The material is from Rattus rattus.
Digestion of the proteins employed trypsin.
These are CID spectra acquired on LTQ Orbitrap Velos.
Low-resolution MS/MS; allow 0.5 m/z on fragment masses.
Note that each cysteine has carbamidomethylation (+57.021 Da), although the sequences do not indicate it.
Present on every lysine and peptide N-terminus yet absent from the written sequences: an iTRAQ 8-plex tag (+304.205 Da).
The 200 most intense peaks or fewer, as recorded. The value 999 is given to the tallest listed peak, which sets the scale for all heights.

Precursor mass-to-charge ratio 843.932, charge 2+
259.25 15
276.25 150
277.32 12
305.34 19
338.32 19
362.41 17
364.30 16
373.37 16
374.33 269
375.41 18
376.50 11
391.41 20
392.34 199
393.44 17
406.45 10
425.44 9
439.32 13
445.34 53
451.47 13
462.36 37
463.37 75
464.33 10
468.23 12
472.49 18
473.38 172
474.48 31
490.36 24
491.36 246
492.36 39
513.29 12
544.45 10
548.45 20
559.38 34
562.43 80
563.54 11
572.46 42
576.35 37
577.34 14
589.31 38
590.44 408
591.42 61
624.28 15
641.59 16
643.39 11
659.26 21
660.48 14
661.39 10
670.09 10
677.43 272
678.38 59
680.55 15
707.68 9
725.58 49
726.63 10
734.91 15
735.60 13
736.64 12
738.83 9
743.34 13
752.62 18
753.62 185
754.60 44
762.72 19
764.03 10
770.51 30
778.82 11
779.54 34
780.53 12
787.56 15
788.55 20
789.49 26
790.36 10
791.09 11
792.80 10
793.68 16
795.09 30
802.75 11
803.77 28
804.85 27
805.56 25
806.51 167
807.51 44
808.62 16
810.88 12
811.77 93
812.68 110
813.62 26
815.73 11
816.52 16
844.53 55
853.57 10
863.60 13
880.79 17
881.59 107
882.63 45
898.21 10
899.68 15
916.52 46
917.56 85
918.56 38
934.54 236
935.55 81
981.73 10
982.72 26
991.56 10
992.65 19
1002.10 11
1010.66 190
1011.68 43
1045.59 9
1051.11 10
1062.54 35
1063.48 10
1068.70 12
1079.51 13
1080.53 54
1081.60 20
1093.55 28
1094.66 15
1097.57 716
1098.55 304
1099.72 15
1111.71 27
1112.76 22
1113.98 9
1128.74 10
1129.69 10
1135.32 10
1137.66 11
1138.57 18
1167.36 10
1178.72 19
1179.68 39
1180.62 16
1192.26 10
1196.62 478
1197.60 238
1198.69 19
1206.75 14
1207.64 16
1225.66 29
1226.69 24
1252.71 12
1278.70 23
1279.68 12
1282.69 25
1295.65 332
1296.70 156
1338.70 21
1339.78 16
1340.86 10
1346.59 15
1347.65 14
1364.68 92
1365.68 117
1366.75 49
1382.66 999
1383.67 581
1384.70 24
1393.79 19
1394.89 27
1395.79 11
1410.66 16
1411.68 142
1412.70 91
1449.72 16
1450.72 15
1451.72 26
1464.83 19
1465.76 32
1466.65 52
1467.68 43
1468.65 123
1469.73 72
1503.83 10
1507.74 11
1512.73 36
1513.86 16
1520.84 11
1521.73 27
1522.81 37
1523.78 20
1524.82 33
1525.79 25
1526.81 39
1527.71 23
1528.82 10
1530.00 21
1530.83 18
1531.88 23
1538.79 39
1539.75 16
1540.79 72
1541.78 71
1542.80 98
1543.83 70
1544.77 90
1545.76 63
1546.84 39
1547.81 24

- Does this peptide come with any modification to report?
  Nope.

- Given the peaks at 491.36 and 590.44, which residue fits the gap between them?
  Here the gap is 99.08, a match for valine (V) with its residue mass of 99.07.

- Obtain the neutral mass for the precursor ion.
  Computed: 1685.849 Da. Method: (m/z − 1.00728) × 2.

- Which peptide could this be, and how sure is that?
  SVVYQETNGETR (confidence 99%)

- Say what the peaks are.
  276.25	y2
392.34	b1
393.44	b1 M+1
445.34	y4-NH3
462.36	y4
463.37	a2
473.38	b2-H2O
474.48	b2-H2O M+1
491.36	b2
492.36	b2 M+1
559.38	y5-NH3
562.43	a3
572.46	b3-H2O
576.35	y5
577.34	y5 M+1
590.44	b3
591.42	b3 M+1
677.43	y6
678.38	y6 M+1
725.58	a4
753.62	b4
754.60	b4 M+1
789.49	y7-NH3
790.36	y7-NH3 M+1
806.51	y7
807.51	y7 M+1
881.59	b5
882.63	b5 M+1
916.52	y8-H2O
917.56	y8-NH3
918.56	y8-NH3 M+1
934.54	y8
935.55	y8 M+1
1010.66	b6
1011.68	b6 M+1
1080.53	y9-NH3
1081.60	y9-NH3 M+1
1097.57	y9
1098.55	y9 M+1
1111.71	b7
1112.76	b7 M+1
1179.68	y10-NH3
1180.62	y10-NH3 M+1
1196.62	y10
1197.60	y10 M+1
1225.66	b8
1226.69	b8 M+1
1278.70	y11-NH3
1279.68	y11-NH3 M+1
1282.69	b9
1295.65	y11
1296.70	y11 M+1
1411.68	b10
1412.70	b10 M+1
1512.73	b11
1513.86	b11 M+1